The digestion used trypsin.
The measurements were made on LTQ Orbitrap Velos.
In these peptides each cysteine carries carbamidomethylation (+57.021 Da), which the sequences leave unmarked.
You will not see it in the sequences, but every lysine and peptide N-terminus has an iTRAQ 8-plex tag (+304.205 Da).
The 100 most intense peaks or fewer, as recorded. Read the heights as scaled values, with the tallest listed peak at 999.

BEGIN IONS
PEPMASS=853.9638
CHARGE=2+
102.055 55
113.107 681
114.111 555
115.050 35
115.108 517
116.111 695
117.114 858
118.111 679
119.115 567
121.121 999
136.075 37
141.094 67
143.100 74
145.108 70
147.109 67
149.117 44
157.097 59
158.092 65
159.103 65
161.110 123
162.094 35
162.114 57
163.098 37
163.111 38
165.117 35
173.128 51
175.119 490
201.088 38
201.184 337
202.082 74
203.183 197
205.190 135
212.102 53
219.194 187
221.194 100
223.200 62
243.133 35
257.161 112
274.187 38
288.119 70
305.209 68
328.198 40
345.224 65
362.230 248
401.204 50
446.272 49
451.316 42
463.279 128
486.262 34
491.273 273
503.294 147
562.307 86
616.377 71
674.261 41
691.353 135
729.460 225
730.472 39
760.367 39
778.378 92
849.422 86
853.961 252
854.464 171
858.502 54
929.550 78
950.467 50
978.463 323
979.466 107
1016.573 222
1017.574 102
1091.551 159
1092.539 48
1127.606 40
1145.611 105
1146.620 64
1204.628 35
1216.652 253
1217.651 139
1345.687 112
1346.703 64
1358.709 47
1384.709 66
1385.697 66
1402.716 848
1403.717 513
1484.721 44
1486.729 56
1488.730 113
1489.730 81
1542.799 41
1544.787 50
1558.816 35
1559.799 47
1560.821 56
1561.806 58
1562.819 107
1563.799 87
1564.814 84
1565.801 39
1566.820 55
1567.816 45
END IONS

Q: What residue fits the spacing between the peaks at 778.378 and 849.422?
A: Between the peaks lies a gap of 71.044, matching alanine (A), for which the residue mass is 71.037.

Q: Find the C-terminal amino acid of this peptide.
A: Arginine, symbol R.

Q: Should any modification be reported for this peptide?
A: No, none to report.

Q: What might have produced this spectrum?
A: GEAESAELIGTAVR
P(correct): 0.99

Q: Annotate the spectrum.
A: reporter ion 121.121; reporter ion 117.114; reporter ion 116.111; reporter ion 113.107; reporter ion 118.111; reporter ion 119.115; reporter ion 114.111; reporter ion 115.108; y1+ 175.119; b7+ 978.463; b2+ 491.273; y12+ 1216.652; parent++ 853.961; b1+ 362.230; y7+ 729.460; y10+ 1016.573; parent++ M+1 854.464; b8+ 1091.551; y5+ 503.294; y12+ M+1 1217.651; b4+ 691.353; a2+ 463.279; y2-NH3+ 257.161; y13+ 1345.687; b7+ M+1 979.466; y11+ 1145.611; y10+ M+1 1017.574; b5+ 778.378; b6+ 849.422; b3+ 562.307; y9+ 929.550; y6+ 616.377; internal AES 288.119; y1-NH3+ 158.092; y3+ 345.224; y11+ M+1 1146.620; immonium E 102.055; y8+ 858.502; a7+ 950.467; internal SAEL 401.204; y4+ 446.272; y11-H2O+ 1127.606; y3-NH3+ 328.198; b5-H2O+ 760.367; internal EA 201.088; y2+ 274.187; b9+ 1204.628; internal EL 243.133; y5-NH3+ 486.262

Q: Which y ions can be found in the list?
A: y1, y2, y3, y4, y5, y6, y7, y8, y9, y10, y11, y12 and y13.